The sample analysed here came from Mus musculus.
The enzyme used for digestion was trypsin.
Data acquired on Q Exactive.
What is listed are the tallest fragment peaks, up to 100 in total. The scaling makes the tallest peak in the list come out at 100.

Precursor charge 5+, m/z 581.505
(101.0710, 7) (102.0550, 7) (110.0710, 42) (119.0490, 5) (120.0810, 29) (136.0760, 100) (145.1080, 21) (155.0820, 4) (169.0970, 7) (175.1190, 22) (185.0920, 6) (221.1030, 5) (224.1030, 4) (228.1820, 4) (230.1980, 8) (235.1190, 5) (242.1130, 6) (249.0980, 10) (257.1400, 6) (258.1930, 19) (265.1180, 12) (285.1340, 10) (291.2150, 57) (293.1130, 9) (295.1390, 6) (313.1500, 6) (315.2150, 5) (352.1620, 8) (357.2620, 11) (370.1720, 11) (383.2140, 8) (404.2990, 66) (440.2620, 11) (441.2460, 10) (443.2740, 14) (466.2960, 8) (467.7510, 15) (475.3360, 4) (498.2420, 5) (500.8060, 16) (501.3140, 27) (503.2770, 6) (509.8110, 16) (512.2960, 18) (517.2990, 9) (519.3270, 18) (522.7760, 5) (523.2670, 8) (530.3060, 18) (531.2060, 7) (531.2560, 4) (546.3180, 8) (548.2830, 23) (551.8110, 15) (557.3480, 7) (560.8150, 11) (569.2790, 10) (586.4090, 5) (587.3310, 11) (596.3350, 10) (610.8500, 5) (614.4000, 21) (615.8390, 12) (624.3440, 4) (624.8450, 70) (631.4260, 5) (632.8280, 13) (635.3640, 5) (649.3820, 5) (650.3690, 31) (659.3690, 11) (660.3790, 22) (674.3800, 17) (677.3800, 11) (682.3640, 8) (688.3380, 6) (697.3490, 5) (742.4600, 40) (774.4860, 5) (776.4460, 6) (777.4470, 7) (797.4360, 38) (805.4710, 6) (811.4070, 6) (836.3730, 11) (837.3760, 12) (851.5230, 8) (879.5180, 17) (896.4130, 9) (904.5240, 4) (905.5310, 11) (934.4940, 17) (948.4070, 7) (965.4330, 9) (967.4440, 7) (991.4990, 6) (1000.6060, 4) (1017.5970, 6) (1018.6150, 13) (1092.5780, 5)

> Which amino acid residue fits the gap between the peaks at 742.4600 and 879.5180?
Subtraction gives 137.0580, which matches the residue mass of histidine (H) (137.0589).

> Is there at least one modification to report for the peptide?
Yes, specifically an iTRAQ 4-plex tag on the N-terminus and an iTRAQ 4-plex tag on K24.

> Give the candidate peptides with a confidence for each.
* (+144.10)-LVSGIQHPGSAGVYETTQHFMDIK(+144.10) | 99%

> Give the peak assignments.
101.0710 [immonium Q], 102.0550 [immonium E], 110.0710 [immonium H], 120.0810 [immonium F], 136.0760 [immonium Y], 145.1080 [intact tag], 155.0820 [int. PG], 224.1030 [int. PGS-H2O], 230.1980 [a1], 235.1190 [int. HP], 242.1130 [int. PGS], 257.1400 [int. HF-CO], 258.1930 [b1], 265.1180 [int. YE-CO], 285.1340 [int. HF], 291.2150 [y1], 293.1130 [int. YE], 313.1500 [int. PGSA], 357.2620 [b2], 370.1720 [int. PGSAG], 404.2990 [y2], 440.2620 [b7^2+], 467.7510 [y6^2+], 501.3140 [b4], 517.2990 [b9^2+], 519.3270 [y3], 522.7760 [y7-H2O^2+], 523.2670 [y7-NH3^2+], 531.2060 [int. HFMD], 551.8110 [b10-H2O^2+], 560.8150 [b10^2+], 586.4090 [a5], 587.3310 [b11-H2O^2+], 596.3350 [b11^2+], 614.4000 [b5], 615.8390 [b12-H2O^2+], 624.8450 [b12^2+], 632.8280 [y9^2+], 650.3690 [y4], 674.3800 [b13^2+], 688.3380 [y10-H2O^2+], 697.3490 [y10^2+], 742.4600 [b6], 797.4360 [y5], 851.5230 [a7], 879.5180 [b7], 934.4940 [y6]

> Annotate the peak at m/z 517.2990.
At m/z 517.2990 the ion is b9^2+, which denotes the first 9 residues (LVSGIQHPG), charge 2+.